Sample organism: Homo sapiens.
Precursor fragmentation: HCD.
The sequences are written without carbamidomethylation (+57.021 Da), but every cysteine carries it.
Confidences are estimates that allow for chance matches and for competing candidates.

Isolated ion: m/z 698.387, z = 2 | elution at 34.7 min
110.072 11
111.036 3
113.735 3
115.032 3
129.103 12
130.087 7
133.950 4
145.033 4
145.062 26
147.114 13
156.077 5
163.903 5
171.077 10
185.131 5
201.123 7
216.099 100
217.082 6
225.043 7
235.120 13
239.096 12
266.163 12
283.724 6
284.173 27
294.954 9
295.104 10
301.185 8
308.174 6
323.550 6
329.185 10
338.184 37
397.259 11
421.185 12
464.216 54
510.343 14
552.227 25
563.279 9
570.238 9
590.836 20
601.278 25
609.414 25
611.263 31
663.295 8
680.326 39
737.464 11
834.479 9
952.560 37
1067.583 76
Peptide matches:
#1 SGALDTNQVLLHK	0.99
Formula: C60H102N18O20
Matched intensity: 54%
Precursor neutral mass: 1394.759 Da
Residues whose order the peaks leave open: S1-G2, T6-N7
Ion assignments:
m/z 110.07: imm. H
m/z 129.10: y1-H2O
m/z 130.09: y1-NH3
m/z 145.06: b2
m/z 147.11: y1
m/z 185.13: internal AL
m/z 216.10: b3
m/z 217.08: internal DT
m/z 266.16: y2-H2O
m/z 284.17: y2
m/z 329.19: b4
m/z 397.26: y3
m/z 510.34: y4
m/z 590.84: y10++
m/z 609.41: y5
m/z 737.46: y6
m/z 834.48: y7-NH3
m/z 952.56: y8
m/z 1067.58: y9